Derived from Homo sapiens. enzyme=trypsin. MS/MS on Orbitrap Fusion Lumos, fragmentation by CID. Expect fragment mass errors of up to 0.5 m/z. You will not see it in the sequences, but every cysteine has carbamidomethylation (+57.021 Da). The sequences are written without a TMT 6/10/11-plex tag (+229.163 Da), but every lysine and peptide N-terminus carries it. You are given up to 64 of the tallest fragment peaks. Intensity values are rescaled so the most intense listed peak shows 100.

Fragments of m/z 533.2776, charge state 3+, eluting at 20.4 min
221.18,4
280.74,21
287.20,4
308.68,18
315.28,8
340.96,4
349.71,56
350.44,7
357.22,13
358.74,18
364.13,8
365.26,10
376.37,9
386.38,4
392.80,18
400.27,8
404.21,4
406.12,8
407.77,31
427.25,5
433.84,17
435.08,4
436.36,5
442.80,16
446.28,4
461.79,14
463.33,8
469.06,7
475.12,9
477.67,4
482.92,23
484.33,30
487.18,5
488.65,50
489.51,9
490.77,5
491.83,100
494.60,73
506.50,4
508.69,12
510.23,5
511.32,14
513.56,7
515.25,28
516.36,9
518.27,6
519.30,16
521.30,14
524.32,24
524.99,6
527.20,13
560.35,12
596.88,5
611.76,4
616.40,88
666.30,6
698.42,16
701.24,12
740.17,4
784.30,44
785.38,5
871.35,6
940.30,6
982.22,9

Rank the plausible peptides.
SGLEPASS[Phospho]PSK
How sure: 0.98

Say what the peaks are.
280.74 is y3++, 315.28 is y4-H3PO4++, 357.22 is b5++, 358.74 is y5-H3PO4++, 364.13 is y4++, 376.37 is y1, 392.80 is b6++, 407.77 is y5++, 427.25 is b7-H2O++, 436.36 is b7++, 446.28 is y2-NH3, 463.33 is y2, 482.92 is y7-H2O++, 487.18 is b3, 491.83 is y7++, 519.30 is b9-H3PO4++, 560.35 is y3, 611.76 is b10++, 616.40 is b4, 784.30 is b6, 785.38 is b6 isotope, 871.35 is b7

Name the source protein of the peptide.
Nuclear receptor corepressor 2 (NCOR2, Q9Y618), residues 1964 to 1974.

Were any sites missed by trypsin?
No missed sites.